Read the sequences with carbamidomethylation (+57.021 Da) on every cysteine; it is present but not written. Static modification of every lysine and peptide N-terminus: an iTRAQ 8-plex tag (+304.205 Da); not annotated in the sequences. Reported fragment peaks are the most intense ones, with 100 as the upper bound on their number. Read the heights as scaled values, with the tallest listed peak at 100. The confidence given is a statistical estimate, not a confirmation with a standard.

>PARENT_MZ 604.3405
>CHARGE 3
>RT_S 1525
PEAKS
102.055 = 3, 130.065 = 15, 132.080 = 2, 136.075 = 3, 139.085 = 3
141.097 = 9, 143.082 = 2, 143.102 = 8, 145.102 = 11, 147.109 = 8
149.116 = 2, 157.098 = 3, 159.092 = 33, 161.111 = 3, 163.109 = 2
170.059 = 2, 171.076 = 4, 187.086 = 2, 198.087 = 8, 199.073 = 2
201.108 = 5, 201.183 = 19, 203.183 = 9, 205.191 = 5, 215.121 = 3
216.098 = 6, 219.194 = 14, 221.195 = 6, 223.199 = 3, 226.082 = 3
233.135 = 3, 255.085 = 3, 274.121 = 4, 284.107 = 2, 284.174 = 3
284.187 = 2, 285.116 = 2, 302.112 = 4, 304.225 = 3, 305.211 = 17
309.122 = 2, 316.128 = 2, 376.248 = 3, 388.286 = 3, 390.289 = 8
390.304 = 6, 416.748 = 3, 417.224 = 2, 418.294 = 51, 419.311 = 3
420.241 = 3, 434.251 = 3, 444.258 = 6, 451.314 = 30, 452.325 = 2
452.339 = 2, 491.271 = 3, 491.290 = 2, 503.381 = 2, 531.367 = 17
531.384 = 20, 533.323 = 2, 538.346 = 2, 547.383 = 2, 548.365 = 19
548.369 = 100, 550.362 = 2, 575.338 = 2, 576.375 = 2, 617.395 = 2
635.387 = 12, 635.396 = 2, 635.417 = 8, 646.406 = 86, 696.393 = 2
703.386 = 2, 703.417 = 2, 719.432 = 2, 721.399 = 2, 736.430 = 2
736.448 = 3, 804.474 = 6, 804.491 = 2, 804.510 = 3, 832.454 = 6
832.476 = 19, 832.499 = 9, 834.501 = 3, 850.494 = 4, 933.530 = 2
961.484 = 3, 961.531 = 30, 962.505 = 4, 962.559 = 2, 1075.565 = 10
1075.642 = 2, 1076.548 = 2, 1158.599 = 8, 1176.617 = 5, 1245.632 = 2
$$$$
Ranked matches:
  IIDWENTSPK (confidence 99%)
Error: -4.9 ppm | Intensity explained: 59%
Annotation:
m/z 102.06: imm. E
m/z 159.09: imm. W
m/z 198.09: int. NT-H2O
m/z 216.10: int. NT
m/z 302.11: int. DW
m/z 305.21: intact tag
m/z 316.13: int. WE
m/z 390.30: a1
m/z 416.75: y5-H2O++
m/z 418.29: b1
m/z 451.31: y1
m/z 503.38: a2
m/z 531.38: b2
m/z 548.37: y2
m/z 617.40: y3-H2O
m/z 635.40: y3
m/z 646.41: b3
m/z 719.43: y4-NH3
m/z 736.45: y4
m/z 804.49: a4
m/z 832.48: b4
m/z 850.49: y5
m/z 933.53: a5
m/z 961.53: b5
m/z 962.51: y6-NH3
m/z 1075.57: b6
m/z 1158.60: b7-H2O
m/z 1176.62: b7
m/z 1245.63: b8-H2O

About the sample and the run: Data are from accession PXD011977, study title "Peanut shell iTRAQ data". The sample is from Arachis hypogaea. The sample: run type: fraction series; material: shell; extract: high-pH reversed-phase peptide fraction; itraq channels: mixed treatment conditions. Protease used: trypsin. Tandem mass spectra were obtained on TripleTOF 5600.